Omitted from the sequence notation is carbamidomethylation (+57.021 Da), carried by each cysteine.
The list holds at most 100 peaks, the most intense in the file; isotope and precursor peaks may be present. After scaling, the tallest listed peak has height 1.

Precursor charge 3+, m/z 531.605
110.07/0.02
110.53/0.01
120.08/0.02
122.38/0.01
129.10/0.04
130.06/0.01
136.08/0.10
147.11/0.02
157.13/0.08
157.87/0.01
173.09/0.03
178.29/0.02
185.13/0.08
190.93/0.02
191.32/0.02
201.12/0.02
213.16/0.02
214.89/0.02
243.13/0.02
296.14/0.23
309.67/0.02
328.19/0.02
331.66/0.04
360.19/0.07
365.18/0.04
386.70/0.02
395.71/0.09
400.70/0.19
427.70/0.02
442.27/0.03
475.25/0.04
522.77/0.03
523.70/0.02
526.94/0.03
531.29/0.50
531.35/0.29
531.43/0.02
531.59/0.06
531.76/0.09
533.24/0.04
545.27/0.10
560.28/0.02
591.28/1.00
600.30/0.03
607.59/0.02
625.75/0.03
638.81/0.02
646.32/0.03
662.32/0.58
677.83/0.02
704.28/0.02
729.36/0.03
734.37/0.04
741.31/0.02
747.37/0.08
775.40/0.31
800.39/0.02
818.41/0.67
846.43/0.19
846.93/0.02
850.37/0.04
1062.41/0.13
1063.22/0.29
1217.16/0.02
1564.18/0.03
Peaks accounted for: 147.11 -> y(1) +K, 591.28 -> y(5), 296.14 -> y(5)^2, 662.32 -> y(6) +A, 331.66 -> y(6)^2, 775.40 -> y(7) +L, 846.43 -> y(8) +A, 533.24 -> b(4), 646.32 -> b(5) +I, 747.37 -> b(6) +T, 818.41 -> b(7) +A, 129.10 -> y(1)-H2O, 729.36 -> b(6)-H2O, 365.18 -> b(6)-H2O^2, 800.39 -> b(7)-H2O, 400.70 -> b(7)-H2O^2, 157.13 -> AL-CO internal, 173.09 -> TA internal, 185.13 -> AL internal, 243.13 -> EI internal
Proposed peptide: M[Oxidation]QKEITALAPS[Formyl]TMK
Certainty: uncertain
Close rivals: M[Oxidation]QKEITALAPST[Formyl]MK, uncertain
Precursor neutral mass: 1591.793 Da

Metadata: Taxon: Mus musculus. Short-term expanded CD4+ T cells were lysed in n-dodecyl-β-maltoside buffer. Affinity purification was on Strep-Tactin beads with D-biotin elution, then tryptic digestion. Analysis was on an Orbitrap Fusion Lumos using DDA HCD for the spectral library and SWATH-MS for quantification. Sample conditions: material: CD4+ effector T cells; extract: Strep-Tactin affinity purification of PD-1 complexes. Digestion was done with trypsin. Mass spectrometer used: Orbitrap Fusion Lumos. Charge deconvolution was applied to those fragments whose charge was readable.